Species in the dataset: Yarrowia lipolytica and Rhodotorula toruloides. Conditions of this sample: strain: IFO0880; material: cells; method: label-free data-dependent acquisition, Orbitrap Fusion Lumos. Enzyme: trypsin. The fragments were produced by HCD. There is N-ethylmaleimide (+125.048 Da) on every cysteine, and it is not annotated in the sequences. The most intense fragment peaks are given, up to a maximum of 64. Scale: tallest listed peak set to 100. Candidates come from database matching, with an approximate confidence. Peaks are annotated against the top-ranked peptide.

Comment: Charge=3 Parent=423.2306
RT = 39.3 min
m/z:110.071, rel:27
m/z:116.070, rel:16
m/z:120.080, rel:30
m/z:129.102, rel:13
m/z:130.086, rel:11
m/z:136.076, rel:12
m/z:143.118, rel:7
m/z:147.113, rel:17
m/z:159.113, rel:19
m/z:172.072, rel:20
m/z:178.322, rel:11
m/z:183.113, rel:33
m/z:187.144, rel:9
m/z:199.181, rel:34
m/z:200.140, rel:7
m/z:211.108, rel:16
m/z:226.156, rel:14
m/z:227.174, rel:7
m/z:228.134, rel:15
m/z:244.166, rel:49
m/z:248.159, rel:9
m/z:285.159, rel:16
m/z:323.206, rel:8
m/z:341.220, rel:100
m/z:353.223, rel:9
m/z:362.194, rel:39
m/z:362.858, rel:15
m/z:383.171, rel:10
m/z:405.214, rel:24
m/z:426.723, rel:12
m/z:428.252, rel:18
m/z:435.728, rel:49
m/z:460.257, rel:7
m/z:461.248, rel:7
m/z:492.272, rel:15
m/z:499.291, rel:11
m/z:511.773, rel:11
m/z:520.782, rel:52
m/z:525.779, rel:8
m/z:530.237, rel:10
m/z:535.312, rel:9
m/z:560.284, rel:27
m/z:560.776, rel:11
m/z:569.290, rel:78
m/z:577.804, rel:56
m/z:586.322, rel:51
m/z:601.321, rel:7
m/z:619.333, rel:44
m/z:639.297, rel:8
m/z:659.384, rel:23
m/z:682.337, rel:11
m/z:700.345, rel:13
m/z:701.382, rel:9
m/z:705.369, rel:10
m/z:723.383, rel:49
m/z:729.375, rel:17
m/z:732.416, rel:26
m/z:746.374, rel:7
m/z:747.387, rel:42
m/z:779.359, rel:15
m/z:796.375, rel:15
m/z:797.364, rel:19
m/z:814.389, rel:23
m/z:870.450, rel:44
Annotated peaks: 341.220 (y3); 569.290 (y6-NH3); 577.804 (y11(2+)); 520.782 (y10(2+)); 586.322 (y6); 435.728 (y8(2+)); 723.383 (y7); 244.166 (y2); 870.450 (y8); 362.194 (y7(2+)); 120.080 (immonium F); 110.071 (immonium H); 172.072 (internal NG); 428.252 (y4); 147.113 (y1); 211.108 (b2-NH3); 285.159 (b3); 492.272 (y9(2+)); 228.134 (b2); 226.156 (y2-H2O); 129.102 (y1-H2O); 426.723 (y8-H2O(2+)); 499.291 (y5); 130.086 (y1-NH3); 511.773 (y10-H2O(2+)); 383.171 (internal HSAS); 705.369 (y7-H2O); 323.206 (y3-H2O); 200.140 (a2)
Candidates:
  LNGLFHSASPPK, probability 99%
Chemical formula: C58H90N16O16 | Monoisotopic mass: 1266.6721 Da | Share of listed intensity explained: 60% | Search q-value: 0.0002 | Neutral mass: 1266.670 Da | Stretches of unproven order: none